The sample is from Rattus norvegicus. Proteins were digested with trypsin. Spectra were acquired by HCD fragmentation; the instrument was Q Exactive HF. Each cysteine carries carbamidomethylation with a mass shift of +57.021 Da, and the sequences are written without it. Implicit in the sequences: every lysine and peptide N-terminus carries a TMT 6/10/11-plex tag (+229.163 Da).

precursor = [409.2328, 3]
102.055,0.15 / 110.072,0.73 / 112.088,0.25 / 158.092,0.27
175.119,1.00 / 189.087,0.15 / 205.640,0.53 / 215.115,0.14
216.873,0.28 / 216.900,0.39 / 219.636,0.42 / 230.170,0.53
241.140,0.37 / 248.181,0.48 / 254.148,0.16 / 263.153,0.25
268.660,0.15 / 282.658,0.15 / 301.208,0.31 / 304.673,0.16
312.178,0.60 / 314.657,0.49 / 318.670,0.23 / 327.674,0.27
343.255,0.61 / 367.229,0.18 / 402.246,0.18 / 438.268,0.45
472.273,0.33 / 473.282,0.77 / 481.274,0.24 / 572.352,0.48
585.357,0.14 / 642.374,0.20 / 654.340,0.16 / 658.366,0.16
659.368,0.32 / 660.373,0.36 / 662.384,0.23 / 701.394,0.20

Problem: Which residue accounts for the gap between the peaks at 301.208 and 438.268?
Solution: For a gap of 137.060, the match is histidine (H), with residue mass 137.059.

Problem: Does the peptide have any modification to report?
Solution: None to report.

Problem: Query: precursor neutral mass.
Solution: 1224.677 Da, i.e. (m/z − 1.00728) × 3.

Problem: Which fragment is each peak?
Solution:
- y1 +R, 175.119
- y3 +QV, 402.246
- y4 +A, 473.282
- y5 +V, 572.352
- y6 +E, 701.394
- b1 +A, 301.208
- b2 +H, 438.268
- b2(2+), 219.636
- b3(2+) +S, 263.153
- b4 +E, 654.340
- b4(2+), 327.674
- y1-NH3, 158.092
- b3-H2O(2+), 254.148
- b4-H2O(2+), 318.670
- imm E, 102.055
- imm H, 110.072
- imm R-NH3, 112.088
- intact tag, 230.170

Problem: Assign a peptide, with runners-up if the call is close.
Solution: AHSEVAQVR (99%)